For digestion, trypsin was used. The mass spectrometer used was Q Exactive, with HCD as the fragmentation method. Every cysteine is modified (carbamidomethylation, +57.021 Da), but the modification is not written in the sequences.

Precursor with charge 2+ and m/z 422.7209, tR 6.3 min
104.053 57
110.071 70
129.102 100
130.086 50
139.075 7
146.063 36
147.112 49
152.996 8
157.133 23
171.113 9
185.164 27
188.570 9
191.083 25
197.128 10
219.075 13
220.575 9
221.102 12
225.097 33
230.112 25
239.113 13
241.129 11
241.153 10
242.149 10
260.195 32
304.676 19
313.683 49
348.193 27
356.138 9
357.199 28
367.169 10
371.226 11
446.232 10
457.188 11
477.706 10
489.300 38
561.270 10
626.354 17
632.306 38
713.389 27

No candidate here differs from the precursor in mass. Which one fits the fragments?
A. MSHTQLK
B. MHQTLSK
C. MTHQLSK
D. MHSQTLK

A, sequence MSHTQLK. How many b and y ions match? 9 for A, 3 for B, 3 for C and 6 for D.

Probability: 0.99
Fragment annotation: 104.053: immonium M; 110.071: immonium H; 129.102: y_1-18; 130.086: y_1-17; 147.112: y_1; 191.083: a_2; 221.102: internal HT-18; 225.097: internal SH; 230.112: internal TQ; 239.113: internal HT; 242.149: internal QL; 260.195: y_2; 304.676: y_5-18^2; 313.683: y_5^2; 348.193: y_6-18^2; 356.138: b_3; 357.199: y_6^2; 367.169: internal HTQ; 371.226: y_3-17; 457.188: b_4; 489.300: y_4; 626.354: y_5; 713.389: y_6